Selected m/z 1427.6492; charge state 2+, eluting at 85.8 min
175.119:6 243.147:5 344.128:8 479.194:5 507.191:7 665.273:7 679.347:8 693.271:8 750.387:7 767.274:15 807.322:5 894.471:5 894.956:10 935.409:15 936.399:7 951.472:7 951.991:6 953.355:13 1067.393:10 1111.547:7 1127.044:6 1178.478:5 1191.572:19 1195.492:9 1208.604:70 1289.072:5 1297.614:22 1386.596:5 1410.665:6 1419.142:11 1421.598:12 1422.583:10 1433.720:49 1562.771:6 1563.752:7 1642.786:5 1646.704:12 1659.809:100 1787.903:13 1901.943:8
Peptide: MEPDMYWNKPEPQPPYTAASAQFR
Probability: 99%
Calculated mass: 2853.2891 Da | Intensity explained: 83% | Backbone bonds with an ion: 13 of 23 | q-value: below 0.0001 | Taxon: Homo sapiens
Fragment assignments: 175.119 = y1, 679.347 = y6, 750.387 = y7, 1111.547 = y10, 1208.604 = y11, 1433.720 = y13, 1562.771 = y14, 1659.809 = y15, 1787.903 = y16, 894.471 = y16^2, 1901.943 = y17, 951.472 = y17^2, 1191.572 = y20^2, 1297.614 = y22^2, 767.274 = b6, 953.355 = b7, 1067.393 = b8, 1195.492 = b9, 1421.598 = b11, 1646.704 = b13, 1642.786 = y15-NH3, 1178.478 = b9-NH3, 1419.142 = precursor-NH3^2, 243.147 = NK internal, 344.128 = PDM internal, 507.191 = PDMY internal, 693.271 = PDMYW internal

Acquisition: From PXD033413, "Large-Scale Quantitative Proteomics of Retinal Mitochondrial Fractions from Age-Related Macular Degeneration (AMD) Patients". Sample species: Homo sapiens. Sample conditions: material: retinal pigment epithelium, organelle-enriched fraction; clinical group: early AMD (Minnesota Grading System stage 2). enzyme=trypsin. The peptides were measured on Orbitrap Fusion Lumos.